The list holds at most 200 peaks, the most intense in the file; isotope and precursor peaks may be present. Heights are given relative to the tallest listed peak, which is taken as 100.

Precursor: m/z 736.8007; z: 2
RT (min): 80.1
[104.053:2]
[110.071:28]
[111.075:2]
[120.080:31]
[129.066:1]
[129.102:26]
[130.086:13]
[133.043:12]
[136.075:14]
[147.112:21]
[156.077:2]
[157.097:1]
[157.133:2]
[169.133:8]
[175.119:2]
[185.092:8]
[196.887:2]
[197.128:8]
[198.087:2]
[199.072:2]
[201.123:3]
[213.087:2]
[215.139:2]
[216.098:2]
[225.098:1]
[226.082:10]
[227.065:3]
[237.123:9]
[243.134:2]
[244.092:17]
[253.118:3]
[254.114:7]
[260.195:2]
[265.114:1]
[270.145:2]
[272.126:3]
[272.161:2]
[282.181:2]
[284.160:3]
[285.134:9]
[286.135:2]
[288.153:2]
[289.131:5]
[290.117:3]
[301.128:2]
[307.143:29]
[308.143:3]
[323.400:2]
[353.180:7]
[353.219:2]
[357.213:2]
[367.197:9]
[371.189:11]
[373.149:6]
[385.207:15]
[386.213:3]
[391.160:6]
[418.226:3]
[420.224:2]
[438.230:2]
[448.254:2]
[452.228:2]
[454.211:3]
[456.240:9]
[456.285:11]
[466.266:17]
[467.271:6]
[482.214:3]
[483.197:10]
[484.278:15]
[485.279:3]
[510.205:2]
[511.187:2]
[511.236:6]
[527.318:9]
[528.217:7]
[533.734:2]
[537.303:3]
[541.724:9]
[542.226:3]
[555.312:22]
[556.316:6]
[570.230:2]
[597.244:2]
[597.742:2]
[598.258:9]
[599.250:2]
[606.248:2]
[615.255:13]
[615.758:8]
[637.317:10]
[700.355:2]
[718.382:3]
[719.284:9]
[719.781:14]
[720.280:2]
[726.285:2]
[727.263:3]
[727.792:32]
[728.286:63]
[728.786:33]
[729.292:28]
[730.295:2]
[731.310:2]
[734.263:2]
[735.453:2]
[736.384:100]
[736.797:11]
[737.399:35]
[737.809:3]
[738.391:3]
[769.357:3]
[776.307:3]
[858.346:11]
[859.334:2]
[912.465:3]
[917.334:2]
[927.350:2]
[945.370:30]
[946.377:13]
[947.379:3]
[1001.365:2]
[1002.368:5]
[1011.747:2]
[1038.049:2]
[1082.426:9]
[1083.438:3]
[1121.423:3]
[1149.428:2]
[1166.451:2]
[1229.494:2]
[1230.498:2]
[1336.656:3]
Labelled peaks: 147.112 -> y1, 307.143 -> y2, 454.211 -> y3, 511.236 -> y4, 598.258 -> y5, 858.346 -> y7, 945.370 -> y8, 1082.426 -> y9, 541.724 -> y9^2, 1229.494 -> y10, 244.092 -> b2, 391.160 -> b3, 528.217 -> b4, 615.255 -> b5, 510.205 -> b9^2, 1166.451 -> b10, 129.102 -> y1-18, 130.086 -> y1-17, 289.131 -> y2-18, 290.117 -> y2-17, 927.350 -> y8-18, 606.248 -> y10-18^2, 226.082 -> b2-18, 227.065 -> b2-17, 373.149 -> b3-18, 511.187 -> b4-17, 597.244 -> b5-18, 726.285 -> b6-18, 727.263 -> b6-17, 1001.365 -> b9-18, 1002.368 -> b9-17, 1149.428 -> b10-17, 216.098 -> a2, 727.792 -> precursor-18^2, 728.286 -> precursor-17^2, 736.797 -> precursor^2, 225.098 -> internal-HS, 285.134 -> internal-FH, 104.053 -> Imm-M, 110.071 -> Imm-H, 120.080 -> Imm-F, 133.043 -> Imm-C(cam), 111.075 -> Imm-H iso1, 286.135 -> internal-FH iso1, 308.143 -> y2 iso1, 542.226 -> y9^2 iso1, 728.786 -> precursor-17^2 iso1, 729.292 -> precursor-17^2 iso2, 946.377 -> y8 iso1, 947.379 -> y8 iso2, 1083.438 -> y9 iso1, 1230.498 -> y10 iso1
Best match: QDFHSEMSGFC(cam)K (prob. 99%)
Intensity explained: 52%
Residues the ladder does not order: Q1-D2, E6-M7

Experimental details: Taxon: Homo sapiens. The sample: strain: K562; treatment: none (nuclear proteome); extract: nuclear extract, FASP digest; method: label-free, SAX fractionation; fraction: SAX pH 8. The protein sample was treated with trypsin for digestion. Ion dissociation was performed by HCD.